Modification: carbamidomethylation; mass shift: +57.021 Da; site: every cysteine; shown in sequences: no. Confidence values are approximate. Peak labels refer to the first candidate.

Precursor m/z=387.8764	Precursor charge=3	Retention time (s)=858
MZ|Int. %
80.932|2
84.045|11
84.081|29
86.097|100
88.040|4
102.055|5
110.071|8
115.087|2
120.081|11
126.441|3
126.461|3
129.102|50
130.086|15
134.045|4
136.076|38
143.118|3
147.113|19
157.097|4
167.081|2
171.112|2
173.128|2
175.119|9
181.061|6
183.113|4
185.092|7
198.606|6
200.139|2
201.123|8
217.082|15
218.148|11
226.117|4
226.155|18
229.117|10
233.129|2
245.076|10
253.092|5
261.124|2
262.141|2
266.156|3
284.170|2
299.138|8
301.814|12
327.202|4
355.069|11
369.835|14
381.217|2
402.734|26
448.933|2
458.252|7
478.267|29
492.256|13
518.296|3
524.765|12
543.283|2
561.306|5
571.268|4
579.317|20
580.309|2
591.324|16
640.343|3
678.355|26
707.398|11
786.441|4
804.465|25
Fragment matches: 147.113: y(1) +K | 218.148: y(2) +A | 381.217: y(3) +Y | 478.267: y(4) +P | 579.317: y(5) +T | 707.398: y(6) +K | 804.465: y(7) +P | 402.734: y(7)++ | 524.765: y(9)++ +DE | 229.117: b(2) +ID | 129.102: y(1)-H2O | 130.086: y(1)-NH3 | 200.139: y(2)-H2O | 561.306: y(5)-H2O | 786.441: y(7)-H2O | 458.252: y(8)-H2O++ | 201.123: a(2) | 217.082: DE-CO internal | 226.155: PK internal | 233.129: PY-CO internal | 245.076: DE internal | 261.124: PY internal | 327.202: PKT internal | 84.045: Imm-E-H2O | 84.081: Imm-K-NH3 | 86.097: Imm-L/I | 88.040: Imm-D | 102.055: Imm-E | 136.076: Imm-Y
Peptide call: IDEPKTPYAK 99%
Modifications: none
Calculated monoisotopic mass: 1160.6077 Da
Bond coverage: 9 of 9
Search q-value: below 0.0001
Organism: Sordaria macrospora

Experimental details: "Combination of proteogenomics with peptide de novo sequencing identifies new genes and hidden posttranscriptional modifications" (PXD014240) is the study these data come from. Sample from Sordaria macrospora. Sample conditions: strain: R19027 (wild type); genotype: wild type; genome: PRJNA391581; material: mycelium; time: 7 days; medium: BMM liquid medium; method: trypsin digestion, pH 8. Peptides were produced with trypsin as the protease.